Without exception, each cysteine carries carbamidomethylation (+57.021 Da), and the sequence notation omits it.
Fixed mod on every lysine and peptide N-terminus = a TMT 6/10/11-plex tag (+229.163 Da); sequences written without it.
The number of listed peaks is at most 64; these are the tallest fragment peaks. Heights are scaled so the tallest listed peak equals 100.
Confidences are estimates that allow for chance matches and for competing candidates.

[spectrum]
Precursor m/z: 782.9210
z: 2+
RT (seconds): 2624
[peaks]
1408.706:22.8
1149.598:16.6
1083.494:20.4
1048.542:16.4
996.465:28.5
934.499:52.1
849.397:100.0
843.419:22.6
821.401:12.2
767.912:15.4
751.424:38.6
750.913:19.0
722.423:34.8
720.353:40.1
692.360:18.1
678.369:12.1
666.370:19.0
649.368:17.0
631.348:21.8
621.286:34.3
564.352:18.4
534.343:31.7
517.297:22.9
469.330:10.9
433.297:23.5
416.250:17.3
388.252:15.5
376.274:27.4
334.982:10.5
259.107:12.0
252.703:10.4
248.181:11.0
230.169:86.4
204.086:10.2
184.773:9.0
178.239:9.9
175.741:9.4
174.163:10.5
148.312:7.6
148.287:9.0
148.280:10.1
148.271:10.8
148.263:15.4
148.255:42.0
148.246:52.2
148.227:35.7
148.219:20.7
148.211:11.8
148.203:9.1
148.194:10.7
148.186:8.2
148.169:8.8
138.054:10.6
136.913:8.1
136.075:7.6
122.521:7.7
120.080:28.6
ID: WTNPDGTTSK, 99%
Monoisotopic mass: 1563.8299 Da
Bond coverage: 6 of 9
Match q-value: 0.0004
Protein match: Tensin 2 (TNS2, A0ABI8AMF4)
Protein positions: 1470-1479
Precursor neutral mass: 1563.827 Da
Fragment assignments:
230.169	whole tag
934.499	y7
722.423	y5
376.274	y1
517.297	b2
843.419	b5
631.348	b3
564.352	y3
416.250	b1
1149.598	y9
1048.542	y8
388.252	a1

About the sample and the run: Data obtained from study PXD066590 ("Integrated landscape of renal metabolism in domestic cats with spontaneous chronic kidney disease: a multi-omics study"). Source organism: Felis catus. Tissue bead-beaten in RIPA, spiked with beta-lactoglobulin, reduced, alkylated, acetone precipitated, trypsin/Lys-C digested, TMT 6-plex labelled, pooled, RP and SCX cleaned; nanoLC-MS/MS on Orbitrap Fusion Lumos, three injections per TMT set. Sample conditions: material: kidney cortex. Digested with trypsin. For these measurements the instrument was Orbitrap Fusion Lumos.